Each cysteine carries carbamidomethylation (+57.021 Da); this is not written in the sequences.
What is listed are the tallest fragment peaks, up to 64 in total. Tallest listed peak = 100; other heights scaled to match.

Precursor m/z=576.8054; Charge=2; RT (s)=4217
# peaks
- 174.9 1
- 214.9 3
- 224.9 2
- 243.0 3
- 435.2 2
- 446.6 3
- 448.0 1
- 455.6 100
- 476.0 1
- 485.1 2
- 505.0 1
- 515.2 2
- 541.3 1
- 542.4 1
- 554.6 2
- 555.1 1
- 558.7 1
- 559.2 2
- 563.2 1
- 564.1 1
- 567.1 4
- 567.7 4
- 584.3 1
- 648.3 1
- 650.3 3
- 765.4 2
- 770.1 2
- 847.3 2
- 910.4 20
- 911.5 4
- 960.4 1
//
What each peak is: 435.2 -> y3, 650.3 -> y5, 910.4 -> y7, 455.6 -> y7++, 243.0 -> b2, 446.6 -> y7-H2O++, 847.3 -> b7-H2O, 214.9 -> a2, 567.7 -> precursor-H2O++, 911.5 -> y7 13C
Potential peptides:
#1 EIPYSQFLR (prob. 99%)
Modifications: none; Elemental formula: C54H81N13O15; Error: -1.1 ppm; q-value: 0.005; Observed mass: 1151.596 Da

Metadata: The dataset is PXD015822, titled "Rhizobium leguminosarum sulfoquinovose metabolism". The biological material was derived from Rhizobium cf. leguminosarum. For digestion, trypsin was used. Setup: LTQ Orbitrap Elite, CID. Fragment tolerance: 0.5 m/z.